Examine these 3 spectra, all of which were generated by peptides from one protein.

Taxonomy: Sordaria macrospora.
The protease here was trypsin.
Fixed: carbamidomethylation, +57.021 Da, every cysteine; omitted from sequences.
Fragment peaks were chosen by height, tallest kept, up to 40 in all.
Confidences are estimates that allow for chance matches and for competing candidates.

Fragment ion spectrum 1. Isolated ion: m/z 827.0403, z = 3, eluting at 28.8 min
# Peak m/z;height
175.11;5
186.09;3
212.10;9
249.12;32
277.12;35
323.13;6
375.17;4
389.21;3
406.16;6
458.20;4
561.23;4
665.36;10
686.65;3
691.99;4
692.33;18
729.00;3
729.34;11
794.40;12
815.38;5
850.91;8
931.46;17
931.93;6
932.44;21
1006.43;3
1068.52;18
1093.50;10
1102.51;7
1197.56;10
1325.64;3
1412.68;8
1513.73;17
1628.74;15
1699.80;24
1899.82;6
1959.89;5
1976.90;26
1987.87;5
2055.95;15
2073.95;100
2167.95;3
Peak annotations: y17 = 2073.95, b2 = 277.12, a2 = 249.12, y16 = 1976.90, y14 = 1699.80, y8 = 1068.52, y7 = 931.46, y12 = 1513.73, y17-H2O = 2055.95, y13 = 1628.74, y6 = 794.40, y18-NH3(2+) = 1093.50, y9 = 1197.56, y5 = 665.36, internal-PN = 212.10, y11 = 1412.68, b3 = 406.16, y15(2+) = 931.93, y16-NH3 = 1959.89, y17(3+) = 691.99, internal-PNYAD = 561.23, internal-PNY = 375.17, y3 = 389.21, y10 = 1325.64
Hits:
1. FEEPNYADTSKEHHEYIVDR, 99%

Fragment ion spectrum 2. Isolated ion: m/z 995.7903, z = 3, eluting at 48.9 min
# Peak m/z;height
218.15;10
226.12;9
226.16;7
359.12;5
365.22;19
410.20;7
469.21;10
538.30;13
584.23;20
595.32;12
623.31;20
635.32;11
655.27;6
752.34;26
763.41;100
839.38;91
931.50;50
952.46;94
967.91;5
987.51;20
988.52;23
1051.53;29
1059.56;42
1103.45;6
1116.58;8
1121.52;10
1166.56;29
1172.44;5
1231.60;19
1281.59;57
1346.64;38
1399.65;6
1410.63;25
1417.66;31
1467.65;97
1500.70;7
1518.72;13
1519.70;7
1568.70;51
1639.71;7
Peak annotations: b9 = 763.41, y13 = 1467.65, y8 = 952.46, y7 = 839.38, y11 = 1281.59, y14 = 1568.70, b11 = 931.50, b13 = 1059.56, b16 = 1346.64, b17 = 1417.66, y10 = 1166.56, y9 = 1051.53, y6 = 752.34, y12 = 1410.63, b12 = 988.52, y5 = 623.31, y3 = 365.22, b15 = 1231.60, b6 = 538.30, b18 = 1518.72, b7 = 595.32, internal-PAGAGD = 469.21, y2 = 218.15, internal-GPA = 226.12, b14 = 1116.58, b2 = 226.16, b18-H2O = 1500.70, internal-PSGPA = 410.20, b17-H2O = 1399.65, internal-AGDD = 359.12
Hits:
1. KPSGPAGPAPAGAGDDATGEDDVLSEEEFAK, 99%

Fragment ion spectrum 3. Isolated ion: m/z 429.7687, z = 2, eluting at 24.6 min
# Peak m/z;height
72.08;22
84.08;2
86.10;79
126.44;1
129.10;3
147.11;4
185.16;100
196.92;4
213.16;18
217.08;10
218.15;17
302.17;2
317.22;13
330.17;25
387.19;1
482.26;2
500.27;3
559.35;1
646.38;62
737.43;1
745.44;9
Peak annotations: a2 = 185.16, immonium L/I = 86.10, y6 = 646.38, internal-SEI = 330.17, immonium V = 72.08, b2 = 213.16, y2 = 218.15, y3 = 317.22, internal-SE = 217.08, y7 = 745.44, y1 = 147.11, y1-H2O = 129.10, immonium K-NH3 = 84.08, y5 = 559.35
Hits:
1. LVSEIVAK, 99%

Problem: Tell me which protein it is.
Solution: PEX19 protein (SMACR_05585, A0A8S8ZGQ8).

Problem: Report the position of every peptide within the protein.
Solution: KPSGPAGPAPAGAGDDATGEDDVLSEEEFAK (57-87), LVSEIVAK (271-278), FEEPNYADTSKEHHEYIVDR (279-298).

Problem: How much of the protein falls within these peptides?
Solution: Coverage: 59 of 332 residues, 18%.